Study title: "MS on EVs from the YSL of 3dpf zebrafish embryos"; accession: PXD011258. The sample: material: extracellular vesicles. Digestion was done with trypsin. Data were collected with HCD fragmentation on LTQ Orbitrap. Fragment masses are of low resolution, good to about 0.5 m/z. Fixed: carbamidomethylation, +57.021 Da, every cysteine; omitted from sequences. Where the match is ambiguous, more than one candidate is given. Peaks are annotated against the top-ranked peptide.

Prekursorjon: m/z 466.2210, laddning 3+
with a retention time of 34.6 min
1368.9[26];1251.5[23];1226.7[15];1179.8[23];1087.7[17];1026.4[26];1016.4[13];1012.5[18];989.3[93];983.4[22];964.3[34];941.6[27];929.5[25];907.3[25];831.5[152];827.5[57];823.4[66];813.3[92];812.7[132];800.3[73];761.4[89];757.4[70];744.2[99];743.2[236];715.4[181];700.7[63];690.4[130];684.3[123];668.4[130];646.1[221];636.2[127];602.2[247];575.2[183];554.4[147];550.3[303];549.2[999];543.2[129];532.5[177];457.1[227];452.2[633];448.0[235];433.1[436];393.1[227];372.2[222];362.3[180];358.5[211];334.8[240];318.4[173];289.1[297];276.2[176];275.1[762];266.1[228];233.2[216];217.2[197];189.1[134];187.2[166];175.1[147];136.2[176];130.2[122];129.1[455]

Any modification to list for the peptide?
Nope.

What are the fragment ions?
y1 at 175.1, y3 at 289.1, y4 at 452.2, y5 at 549.2, y5(2+) at 275.1, y6 at 636.2, y7(2+) at 362.3, b3(2+) at 187.2, b7 at 761.4, y12-17 at 1251.5, b7-18 at 743.2, b7-18(2+) at 372.2, immonium Y at 136.2, y5 M+1 at 550.3, b7-18 M+1 at 744.2

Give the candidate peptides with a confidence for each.
1. KFPEDGSSPYGGR [99%]